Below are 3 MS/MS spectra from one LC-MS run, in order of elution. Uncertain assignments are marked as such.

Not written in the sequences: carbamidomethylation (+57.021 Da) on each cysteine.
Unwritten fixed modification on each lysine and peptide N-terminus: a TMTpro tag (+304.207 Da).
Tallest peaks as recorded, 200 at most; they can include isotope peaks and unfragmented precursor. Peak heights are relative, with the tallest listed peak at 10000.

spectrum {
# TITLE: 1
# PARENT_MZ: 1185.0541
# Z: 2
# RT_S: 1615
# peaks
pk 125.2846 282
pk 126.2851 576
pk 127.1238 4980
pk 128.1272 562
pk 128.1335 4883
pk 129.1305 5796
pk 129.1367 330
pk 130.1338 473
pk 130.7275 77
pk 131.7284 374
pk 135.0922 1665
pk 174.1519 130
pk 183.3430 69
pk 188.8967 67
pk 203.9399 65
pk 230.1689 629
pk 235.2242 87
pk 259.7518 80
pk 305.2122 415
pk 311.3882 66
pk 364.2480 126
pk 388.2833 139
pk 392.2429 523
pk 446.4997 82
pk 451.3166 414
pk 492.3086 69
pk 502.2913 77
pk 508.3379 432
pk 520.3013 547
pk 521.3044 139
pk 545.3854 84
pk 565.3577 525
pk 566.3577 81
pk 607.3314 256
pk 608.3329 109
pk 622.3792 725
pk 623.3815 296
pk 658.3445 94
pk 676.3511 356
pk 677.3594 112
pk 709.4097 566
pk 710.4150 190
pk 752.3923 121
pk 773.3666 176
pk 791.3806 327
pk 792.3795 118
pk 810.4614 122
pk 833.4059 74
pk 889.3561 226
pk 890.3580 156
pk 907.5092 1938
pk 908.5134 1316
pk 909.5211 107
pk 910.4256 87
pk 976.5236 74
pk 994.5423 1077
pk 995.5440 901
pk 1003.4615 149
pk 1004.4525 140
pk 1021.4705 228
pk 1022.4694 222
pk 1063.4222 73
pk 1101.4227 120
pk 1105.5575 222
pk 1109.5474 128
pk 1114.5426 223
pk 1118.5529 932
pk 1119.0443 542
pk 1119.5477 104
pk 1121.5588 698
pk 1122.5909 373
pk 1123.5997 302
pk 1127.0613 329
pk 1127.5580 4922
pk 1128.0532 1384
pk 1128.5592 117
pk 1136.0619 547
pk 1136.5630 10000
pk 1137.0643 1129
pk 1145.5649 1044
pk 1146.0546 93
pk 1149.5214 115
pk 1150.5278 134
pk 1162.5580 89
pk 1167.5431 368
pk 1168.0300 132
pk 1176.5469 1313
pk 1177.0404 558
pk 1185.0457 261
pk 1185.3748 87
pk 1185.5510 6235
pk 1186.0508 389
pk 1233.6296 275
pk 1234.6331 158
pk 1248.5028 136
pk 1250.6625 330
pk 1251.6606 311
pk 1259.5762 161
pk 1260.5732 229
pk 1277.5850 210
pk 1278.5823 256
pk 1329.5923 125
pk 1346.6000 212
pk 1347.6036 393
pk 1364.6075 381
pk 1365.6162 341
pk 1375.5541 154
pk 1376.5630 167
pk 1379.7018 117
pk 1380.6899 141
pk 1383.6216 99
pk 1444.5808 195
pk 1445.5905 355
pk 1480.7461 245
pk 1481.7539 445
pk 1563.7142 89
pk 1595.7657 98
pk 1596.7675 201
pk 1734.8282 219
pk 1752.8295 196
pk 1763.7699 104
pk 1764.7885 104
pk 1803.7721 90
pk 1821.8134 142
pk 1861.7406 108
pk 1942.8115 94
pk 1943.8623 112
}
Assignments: y1 (451.3166), y2 (508.3379), y3 (565.3577), y4 (622.3792), y5 (709.4097), y6 (810.4614), y7 (907.5092), y8 (994.5423), y9 (1122.5909), y10 (1250.6625), y11 (1379.7018), y12 (1480.7461), y13 (1595.7657), b1 (392.2429), b2 (520.3013), b3 (607.3314), b5 (889.3561), b9 (1375.5541), y8-H2O (976.5236), y10-NH3 (1233.6296), b2-H2O (502.2913), b4-H3PO4 (676.3511), b5-H3PO4 (791.3806), b7-H3PO4 (1021.4705), b8-H3PO4 (1149.5214), b9-H3PO4 (1277.5850), b10-H3PO4 (1364.6075), b10-H2O (1444.5808), a1 (364.2480), a2 (492.3086), precursor-H3PO4^2 (1136.0619), precursor-NH3^2 (1176.5469), precursor^2 (1185.0457), intact tag (305.2122), reporter ion (127.1238), reporter ion (128.1272), reporter ion (128.1335), reporter ion (129.1305), reporter ion (129.1367), reporter ion (130.1338), b2+i (521.3044), y3+i (566.3577), b3+i (608.3329), y4+i (623.3815), b4-H3PO4+i (677.3594), y5+i (710.4150), b5-H3PO4+i (792.3795), b5+i (890.3580), y7+i (908.5134), y7+2i (909.5211), y8+i (995.5440), b7-H3PO4+i (1022.4694), y9+i (1123.5997), b8-H3PO4+i (1150.5278), precursor-NH3^2+i (1177.0404), y10-NH3+i (1234.6331), y10+i (1251.6606), b9-H3PO4+i (1278.5823), b10-H3PO4+i (1365.6162), b9+i (1376.5630)
Candidates, best first: {"SQSS[Phospho]DTEQQSPTSGGGK": "95%"}
Formula: C80[13C]14H156N23[15N]4O41P
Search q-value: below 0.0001
Stretches of unproven order: none

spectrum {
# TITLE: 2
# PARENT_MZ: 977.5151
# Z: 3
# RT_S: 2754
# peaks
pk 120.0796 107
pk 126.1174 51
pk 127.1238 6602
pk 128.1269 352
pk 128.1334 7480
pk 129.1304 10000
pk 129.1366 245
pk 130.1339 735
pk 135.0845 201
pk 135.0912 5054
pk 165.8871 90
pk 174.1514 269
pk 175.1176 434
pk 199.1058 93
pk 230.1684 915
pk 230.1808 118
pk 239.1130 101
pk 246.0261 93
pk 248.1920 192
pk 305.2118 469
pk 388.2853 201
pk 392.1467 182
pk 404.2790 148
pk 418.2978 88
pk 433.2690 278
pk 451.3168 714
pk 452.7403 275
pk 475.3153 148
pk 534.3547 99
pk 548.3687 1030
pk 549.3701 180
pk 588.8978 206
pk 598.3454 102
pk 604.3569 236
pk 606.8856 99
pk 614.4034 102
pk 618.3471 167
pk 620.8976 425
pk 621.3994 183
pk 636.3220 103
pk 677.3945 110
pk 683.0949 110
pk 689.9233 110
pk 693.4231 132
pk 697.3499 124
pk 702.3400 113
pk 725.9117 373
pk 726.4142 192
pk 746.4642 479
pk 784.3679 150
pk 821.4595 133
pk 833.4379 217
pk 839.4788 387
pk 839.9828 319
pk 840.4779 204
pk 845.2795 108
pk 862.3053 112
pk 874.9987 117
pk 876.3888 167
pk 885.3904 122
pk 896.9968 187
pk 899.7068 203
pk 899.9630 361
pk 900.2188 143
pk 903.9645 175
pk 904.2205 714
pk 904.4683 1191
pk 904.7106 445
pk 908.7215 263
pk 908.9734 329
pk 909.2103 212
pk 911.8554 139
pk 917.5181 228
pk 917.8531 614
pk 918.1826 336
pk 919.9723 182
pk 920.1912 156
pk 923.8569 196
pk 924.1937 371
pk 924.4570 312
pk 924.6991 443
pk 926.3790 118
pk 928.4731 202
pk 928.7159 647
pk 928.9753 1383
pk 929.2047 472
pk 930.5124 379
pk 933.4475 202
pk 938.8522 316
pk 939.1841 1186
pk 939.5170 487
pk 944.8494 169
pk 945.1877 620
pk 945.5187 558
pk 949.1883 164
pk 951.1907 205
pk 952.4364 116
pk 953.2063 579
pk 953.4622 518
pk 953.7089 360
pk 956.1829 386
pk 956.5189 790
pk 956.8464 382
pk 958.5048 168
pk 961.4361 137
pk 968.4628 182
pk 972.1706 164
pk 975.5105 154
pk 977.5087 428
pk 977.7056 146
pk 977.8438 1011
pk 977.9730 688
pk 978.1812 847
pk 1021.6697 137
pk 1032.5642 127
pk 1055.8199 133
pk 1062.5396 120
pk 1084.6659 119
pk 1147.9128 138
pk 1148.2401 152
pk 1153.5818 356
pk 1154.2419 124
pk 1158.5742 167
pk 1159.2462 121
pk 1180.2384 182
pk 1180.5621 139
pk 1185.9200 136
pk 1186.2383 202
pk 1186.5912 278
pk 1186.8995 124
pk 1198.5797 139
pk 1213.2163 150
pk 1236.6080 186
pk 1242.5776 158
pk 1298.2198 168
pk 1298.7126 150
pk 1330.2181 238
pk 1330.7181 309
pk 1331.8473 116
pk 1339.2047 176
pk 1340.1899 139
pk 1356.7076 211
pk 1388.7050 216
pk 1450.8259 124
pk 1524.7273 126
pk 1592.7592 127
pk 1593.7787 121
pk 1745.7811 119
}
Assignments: y1 (451.3168), y2 (598.3454), y5^2 (620.8976), b1 (433.2690), b3 (618.3471), b5 (833.4379), b6 (904.4683), b7 (975.5105), b8 (1062.5396), b10 (1236.6080), y2-CH4SO (534.3547), y5-CH4SO^2 (588.8978), b14-H3PO4 (1592.7592), b17-NH3^2 (1158.5742), precursor-H3PO4^3 (944.8494), precursor-CH4SO^3 (956.1829), precursor^3 (977.5087), intact tag (305.2118), reporter ion (126.1174), reporter ion (127.1238), reporter ion (128.1269), reporter ion (128.1334), reporter ion (129.1304), reporter ion (129.1366), reporter ion (130.1339), y5^2+i (621.3994), precursor-CH4SO^3+i (956.5189), precursor-CH4SO^3+2i (956.8464), precursor^3+i (977.8438), precursor^3+2i (978.1812)
Candidates, best first: {"QGQSQAASSSSVTS[Phospho]PIKM[Oxidation]K": "50%", "QGQSQAASSSS[Phospho]VTSPIKM[Oxidation]K": "15%", "QGQSQAASSSSVT[Phospho]SPIKM[Oxidation]K": "10%", "QGQSQAASS[Phospho]SSVTSPIKM[Oxidation]K": "10%"}
These differ only in where the modification sits.

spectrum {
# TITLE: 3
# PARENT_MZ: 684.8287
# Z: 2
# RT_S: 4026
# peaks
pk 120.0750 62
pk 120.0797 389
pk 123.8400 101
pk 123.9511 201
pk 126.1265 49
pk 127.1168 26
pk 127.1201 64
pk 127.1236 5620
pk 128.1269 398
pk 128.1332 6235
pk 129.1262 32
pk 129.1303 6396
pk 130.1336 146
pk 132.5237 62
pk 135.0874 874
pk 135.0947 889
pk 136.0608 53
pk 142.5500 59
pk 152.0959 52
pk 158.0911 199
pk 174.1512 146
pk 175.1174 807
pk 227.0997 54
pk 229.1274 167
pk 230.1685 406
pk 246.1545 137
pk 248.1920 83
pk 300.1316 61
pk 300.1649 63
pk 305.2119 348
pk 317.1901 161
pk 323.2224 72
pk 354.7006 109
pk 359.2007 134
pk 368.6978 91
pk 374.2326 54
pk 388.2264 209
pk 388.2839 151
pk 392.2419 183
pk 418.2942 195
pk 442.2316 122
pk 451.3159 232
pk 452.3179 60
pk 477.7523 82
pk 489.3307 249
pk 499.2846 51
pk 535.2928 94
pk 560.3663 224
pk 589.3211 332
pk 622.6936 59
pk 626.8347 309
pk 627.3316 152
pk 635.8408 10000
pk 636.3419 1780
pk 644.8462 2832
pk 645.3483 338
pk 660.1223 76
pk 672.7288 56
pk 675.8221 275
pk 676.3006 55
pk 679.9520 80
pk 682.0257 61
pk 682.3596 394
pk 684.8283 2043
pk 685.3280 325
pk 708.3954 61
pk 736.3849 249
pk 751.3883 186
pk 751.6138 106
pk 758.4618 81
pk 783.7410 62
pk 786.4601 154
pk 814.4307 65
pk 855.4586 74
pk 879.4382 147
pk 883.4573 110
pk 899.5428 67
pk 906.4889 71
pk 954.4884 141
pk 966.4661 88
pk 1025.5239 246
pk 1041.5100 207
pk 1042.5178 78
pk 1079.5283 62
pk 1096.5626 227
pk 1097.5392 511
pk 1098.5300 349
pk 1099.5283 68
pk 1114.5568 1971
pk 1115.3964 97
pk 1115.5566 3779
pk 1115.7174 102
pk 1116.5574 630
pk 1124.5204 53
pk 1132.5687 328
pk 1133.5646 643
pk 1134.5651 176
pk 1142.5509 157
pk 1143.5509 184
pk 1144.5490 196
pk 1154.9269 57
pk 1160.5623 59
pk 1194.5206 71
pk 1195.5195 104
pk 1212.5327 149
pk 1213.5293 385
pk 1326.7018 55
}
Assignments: y1 (175.1174), y2 (246.1545), y3 (317.1901), y4 (388.2264), y5 (535.2928), y6 (682.3596), b1 (392.2419), y1-NH3 (158.0911), y2-NH3 (229.1274), y3-NH3 (300.1649), y7-H3PO4 (751.3883), y8-H3PO4 (879.4382), b3-H3PO4 (589.3211), b4-H3PO4 (736.3849), b5-H3PO4 (883.4573), b6-H3PO4 (954.4884), b7-H3PO4 (1025.5239), b8-H3PO4 (1096.5626), precursor-H3PO4^2 (635.8408), precursor-H2O^2 (675.8221), precursor^2 (684.8283), imm(F) (120.0797), intact tag (305.2119), reporter ion (126.1265), reporter ion (127.1201), reporter ion (127.1236), reporter ion (128.1269), reporter ion (128.1332), reporter ion (129.1262), reporter ion (129.1303), reporter ion (130.1336), precursor-H3PO4^2+i (636.3419), precursor^2+i (685.3280)
Candidates, best first: {"SQS[Phospho]FFAAAR": "98%"}
Formula: C52[13C]7H91N14[15N]2O19P
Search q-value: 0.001
Stretches of unproven order: Q2-S3

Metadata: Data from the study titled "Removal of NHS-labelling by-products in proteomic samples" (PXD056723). Species in the dataset: Homo sapiens and Bos taurus. The sample: strain: Expi293; material: cell line tryptic peptides; treatment: pooled quench conditions; extract: phosphopeptide enriched (Zr IMAC); pooled channels: Tris, hydroxylamine, methylamine quench. Proteins were digested with trypsin. Setup: Orbitrap Ascend, HCD.